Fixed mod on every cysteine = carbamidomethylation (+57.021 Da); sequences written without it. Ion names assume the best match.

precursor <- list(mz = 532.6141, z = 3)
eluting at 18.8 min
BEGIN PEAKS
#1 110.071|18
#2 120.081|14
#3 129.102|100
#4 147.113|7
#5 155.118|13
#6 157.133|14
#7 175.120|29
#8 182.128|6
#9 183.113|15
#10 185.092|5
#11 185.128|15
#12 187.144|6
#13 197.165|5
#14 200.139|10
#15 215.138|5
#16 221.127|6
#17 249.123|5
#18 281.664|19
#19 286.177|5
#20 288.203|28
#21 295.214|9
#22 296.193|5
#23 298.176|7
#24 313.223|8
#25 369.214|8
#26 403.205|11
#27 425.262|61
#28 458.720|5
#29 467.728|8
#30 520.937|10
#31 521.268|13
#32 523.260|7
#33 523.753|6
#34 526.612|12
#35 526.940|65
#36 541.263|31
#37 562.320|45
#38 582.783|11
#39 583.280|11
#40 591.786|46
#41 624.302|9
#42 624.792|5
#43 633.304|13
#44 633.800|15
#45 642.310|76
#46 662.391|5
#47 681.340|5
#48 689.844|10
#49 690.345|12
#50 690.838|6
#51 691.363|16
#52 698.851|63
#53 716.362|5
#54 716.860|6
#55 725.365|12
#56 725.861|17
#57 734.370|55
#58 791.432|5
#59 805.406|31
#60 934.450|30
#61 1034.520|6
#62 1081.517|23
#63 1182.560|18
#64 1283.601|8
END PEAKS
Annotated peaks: {"y1": 175.12, "y2": 288.20, "y3": 425.26, "y4": 562.32, "y4++": 281.66, "y5": 691.36, "y6": 805.41, "y6++": 403.21, "y7": 934.45, "y7++": 467.73, "y8": 1081.52, "y8++": 541.26, "y9": 1182.56, "y9++": 591.79, "y10": 1283.60, "y10++": 642.31, "y11++": 698.85, "y12++": 734.37, "b2": 200.14, "b3": 313.22, "b6": 662.39, "b7": 791.43, "b9": 1034.52, "y7-H2O++": 458.72, "y9-H2O++": 582.78, "y10-H2O++": 633.30, "y10-NH3++": 633.80, "y11-H2O++": 689.84, "y11-NH3++": 690.35, "y12-H2O++": 725.37, "y12-NH3++": 725.86, "b2-H2O": 182.13, "b2-NH3": 183.11, "b3-H2O": 295.21, "b3-NH3": 296.19, "prec-H2O+++": 526.61, "prec-NH3+++": 526.94, "int(AL-CO)": 157.13, "int(AL)": 185.13, "int(LT-CO)": 187.14, "int(LT)": 215.14, "int(TF-CO)": 221.13, "int(TF)": 249.12, "int(ALT)": 286.18, "imm H": 110.07, "imm F": 120.08, "y9-H2O++ isotope": 583.28}
Candidate peptides:
#1 KALTTFENEHHIR (very strong, 99%)
Elemental formula: C70H110N22O21 | Theoretical neutral mass: 1594.8216 Da | Cleavages seen: 12 of 12 | Neutral mass: 1594.820 Da | Order taken from the database: none

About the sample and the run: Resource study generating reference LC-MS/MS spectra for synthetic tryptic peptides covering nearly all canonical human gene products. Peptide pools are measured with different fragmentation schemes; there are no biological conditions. Experimental condition: run type: standard. Note that fragmentation was by HCD. These are synthetic peptides, not a digest.